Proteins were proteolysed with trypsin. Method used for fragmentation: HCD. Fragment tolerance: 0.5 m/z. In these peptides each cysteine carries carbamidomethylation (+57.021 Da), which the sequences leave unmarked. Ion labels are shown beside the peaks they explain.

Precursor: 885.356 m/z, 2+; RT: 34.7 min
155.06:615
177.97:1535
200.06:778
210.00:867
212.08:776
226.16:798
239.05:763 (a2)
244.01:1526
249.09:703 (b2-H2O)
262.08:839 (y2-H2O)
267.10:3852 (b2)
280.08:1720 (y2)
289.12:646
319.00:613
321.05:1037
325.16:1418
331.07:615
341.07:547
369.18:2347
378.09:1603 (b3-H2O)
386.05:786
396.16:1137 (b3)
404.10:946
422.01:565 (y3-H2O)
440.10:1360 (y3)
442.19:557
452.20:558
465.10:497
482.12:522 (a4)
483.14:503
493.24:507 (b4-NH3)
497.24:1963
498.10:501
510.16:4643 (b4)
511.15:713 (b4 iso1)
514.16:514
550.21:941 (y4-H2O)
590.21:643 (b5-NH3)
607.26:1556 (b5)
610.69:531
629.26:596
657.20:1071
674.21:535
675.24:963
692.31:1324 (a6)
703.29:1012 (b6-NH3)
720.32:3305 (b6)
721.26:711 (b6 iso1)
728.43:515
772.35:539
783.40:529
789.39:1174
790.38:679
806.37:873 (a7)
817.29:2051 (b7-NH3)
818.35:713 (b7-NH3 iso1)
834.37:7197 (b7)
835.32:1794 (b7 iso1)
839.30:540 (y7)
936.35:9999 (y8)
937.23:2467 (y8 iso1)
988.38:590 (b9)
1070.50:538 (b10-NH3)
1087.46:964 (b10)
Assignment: HEENPINPGVDQCCT (prob. 90%)
Formula: C70H108N22O28S2
Theoretical neutral mass: 1768.7145 Da
Share of listed intensity explained: 67%
Cleavages seen: 11 of 14
Observed mass: 1768.697 Da
Peptide ends: one end was not made by the enzyme